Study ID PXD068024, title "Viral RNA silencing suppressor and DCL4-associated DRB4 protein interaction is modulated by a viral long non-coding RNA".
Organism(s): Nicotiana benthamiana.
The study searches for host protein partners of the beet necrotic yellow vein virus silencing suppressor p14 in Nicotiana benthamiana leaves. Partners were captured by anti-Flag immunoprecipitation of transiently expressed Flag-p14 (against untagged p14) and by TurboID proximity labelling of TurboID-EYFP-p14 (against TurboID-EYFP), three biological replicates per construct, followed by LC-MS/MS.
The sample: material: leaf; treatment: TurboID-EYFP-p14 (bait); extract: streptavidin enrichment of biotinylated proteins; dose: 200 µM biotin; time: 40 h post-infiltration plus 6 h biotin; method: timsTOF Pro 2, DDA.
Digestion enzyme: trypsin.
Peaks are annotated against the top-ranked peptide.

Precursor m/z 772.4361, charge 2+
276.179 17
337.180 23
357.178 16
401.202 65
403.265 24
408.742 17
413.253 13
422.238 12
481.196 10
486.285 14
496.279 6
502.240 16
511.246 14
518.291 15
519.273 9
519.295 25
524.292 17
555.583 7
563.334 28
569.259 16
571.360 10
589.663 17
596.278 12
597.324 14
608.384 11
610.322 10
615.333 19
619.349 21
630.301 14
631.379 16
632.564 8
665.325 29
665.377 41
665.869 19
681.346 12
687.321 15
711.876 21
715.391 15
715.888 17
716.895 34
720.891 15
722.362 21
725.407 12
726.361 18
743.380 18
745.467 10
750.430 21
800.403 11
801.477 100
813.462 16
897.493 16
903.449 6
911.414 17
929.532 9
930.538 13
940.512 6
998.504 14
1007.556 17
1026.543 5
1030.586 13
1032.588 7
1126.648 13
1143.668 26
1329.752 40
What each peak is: y4 = 403.265, y5 = 518.291, y6 = 631.379, y8 = 801.477, y9 = 929.532, y10 = 1030.586, y11 = 1143.668, y13 = 1329.752, y13++ = 665.377, y14++ = 715.888, b4 = 401.202, b6 = 615.333, b7 = 743.380, b8 = 800.403, y11-NH3 = 1126.648, y11-H2O++ = 563.334, b5-H2O = 496.279, b6-H2O = 597.324, b7-NH3 = 726.361, a7 = 715.391, int. LDAG = 357.178
Matches:
#1 ITGELTQGILDAGKK | 0.99
Mods: none | Theoretical neutral mass: 1542.8617 Da | Mass error: -2.6 ppm | Share of listed intensity explained: 45% | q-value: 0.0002 | Observed mass: 1542.858 Da | Order not shown by the fragments: G3-E4, A12-K15